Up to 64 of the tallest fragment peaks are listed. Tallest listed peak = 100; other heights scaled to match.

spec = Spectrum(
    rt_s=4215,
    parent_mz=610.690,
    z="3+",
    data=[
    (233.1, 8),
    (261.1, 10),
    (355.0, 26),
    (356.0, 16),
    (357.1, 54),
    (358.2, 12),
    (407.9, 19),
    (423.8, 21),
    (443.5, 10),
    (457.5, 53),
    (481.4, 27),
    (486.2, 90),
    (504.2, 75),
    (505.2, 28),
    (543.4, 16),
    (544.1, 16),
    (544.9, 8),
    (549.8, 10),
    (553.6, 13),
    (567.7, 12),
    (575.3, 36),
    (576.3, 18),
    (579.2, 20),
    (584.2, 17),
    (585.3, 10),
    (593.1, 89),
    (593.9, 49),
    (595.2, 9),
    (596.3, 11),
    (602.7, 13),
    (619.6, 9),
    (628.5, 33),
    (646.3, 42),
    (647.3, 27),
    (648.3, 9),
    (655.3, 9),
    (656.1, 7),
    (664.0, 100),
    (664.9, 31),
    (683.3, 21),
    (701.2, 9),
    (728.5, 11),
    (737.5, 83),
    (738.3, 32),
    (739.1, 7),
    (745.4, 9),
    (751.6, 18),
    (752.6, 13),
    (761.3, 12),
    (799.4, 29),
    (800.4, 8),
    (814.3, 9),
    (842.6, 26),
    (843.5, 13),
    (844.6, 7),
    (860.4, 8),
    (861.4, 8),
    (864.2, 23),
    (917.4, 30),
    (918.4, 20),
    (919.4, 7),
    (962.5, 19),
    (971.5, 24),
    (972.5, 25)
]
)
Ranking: {"TKVPGIFAVGDVAAFPLK": "99%"}
Elemental formula: C88H140N20O22
Monoisotopic mass: 1829.0451 Da
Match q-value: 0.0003
Order not fixed by the main ion series: T1-V3, P4-I6, P16-L17
Marked peaks: 664.0 = b14²⁺, 486.2 = y4-H2O or b10²⁺, 593.1 = b12²⁺, 737.5 = b15²⁺, 504.2 = y4, 357.1 = y3, 457.5 = b9²⁺, 646.3 = y6, 575.3 = y5, 628.5 = b13²⁺, 917.4 = y9, 505.2 = y4+i, 842.6 = b17²⁺, 918.4 = y9+i, 407.9 = b8²⁺, 576.3 = y5+i, 751.6 = y15²⁺, 544.1 = y11²⁺, 543.4 = b11²⁺, 358.2 = y3+i, 596.3 = b6, 814.3 = b8, 745.4 = y7, 860.4 = y8, 233.1 = b5-H2O²⁺

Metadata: The peptides come from proteins digested with trypsin. Fragmentation was carried out by CID. Low-resolution MS/MS; allow 0.5 m/z on fragment masses.